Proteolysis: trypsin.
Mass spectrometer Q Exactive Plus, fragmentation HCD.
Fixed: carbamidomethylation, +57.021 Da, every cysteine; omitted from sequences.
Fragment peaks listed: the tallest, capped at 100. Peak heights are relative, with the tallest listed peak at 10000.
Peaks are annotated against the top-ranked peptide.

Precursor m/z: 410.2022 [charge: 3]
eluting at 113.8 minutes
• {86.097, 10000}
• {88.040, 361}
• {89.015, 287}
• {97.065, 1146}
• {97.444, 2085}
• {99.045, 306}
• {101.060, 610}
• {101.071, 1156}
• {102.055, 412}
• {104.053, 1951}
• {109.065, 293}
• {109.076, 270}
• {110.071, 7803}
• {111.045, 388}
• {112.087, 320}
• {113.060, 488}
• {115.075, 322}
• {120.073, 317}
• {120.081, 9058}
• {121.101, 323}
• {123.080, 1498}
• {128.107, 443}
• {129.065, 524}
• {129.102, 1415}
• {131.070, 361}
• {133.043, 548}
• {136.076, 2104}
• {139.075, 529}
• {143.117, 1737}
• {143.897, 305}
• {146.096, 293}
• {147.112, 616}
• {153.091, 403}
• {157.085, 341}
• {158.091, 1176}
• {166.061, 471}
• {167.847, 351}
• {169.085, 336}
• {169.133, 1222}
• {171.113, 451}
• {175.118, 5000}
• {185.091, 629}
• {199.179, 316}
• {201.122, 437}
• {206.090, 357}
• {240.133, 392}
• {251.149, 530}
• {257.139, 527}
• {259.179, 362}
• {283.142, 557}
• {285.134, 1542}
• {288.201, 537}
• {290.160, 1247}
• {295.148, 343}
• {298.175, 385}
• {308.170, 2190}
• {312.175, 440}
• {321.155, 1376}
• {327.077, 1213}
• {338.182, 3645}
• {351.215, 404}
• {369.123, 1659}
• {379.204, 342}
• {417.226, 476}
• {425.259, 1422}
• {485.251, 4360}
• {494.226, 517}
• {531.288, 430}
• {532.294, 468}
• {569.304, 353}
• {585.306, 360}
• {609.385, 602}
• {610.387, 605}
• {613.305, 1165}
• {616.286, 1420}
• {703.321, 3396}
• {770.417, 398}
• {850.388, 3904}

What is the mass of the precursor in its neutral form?
The expression (m/z − 1.00728) × 3 evaluates to 1227.585 Da.

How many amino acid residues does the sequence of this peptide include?
It contains 10 residues.

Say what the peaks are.
m/z 86.097: Imm-L/I
m/z 101.071: a2
m/z 104.053: Imm-M
m/z 110.071: Imm-H
m/z 112.087: Imm-R-NH3
m/z 120.081: Imm-F
m/z 129.065: b2
m/z 136.076: Imm-Y
m/z 143.117: int(GL-CO)
m/z 158.091: y1-NH3
m/z 171.113: int(GL)
m/z 175.118: y1
m/z 251.149: int(LH)
m/z 257.139: int(HF-CO)
m/z 285.134: int(HF)
m/z 308.170: int(GLH)
m/z 321.155: y2-NH3
m/z 338.182: y2
m/z 351.215: a4
m/z 379.204: b4
m/z 485.251: y3
m/z 494.226: y7(2+)
m/z 613.305: b6
m/z 616.286: y4
m/z 703.321: y5
m/z 850.388: y6

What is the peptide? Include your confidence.
AGLHFSMFYR, probability 0.99

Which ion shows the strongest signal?
That's Imm-L/I at m/z 86.097, in other words the immonium ion of leucine or isoleucine.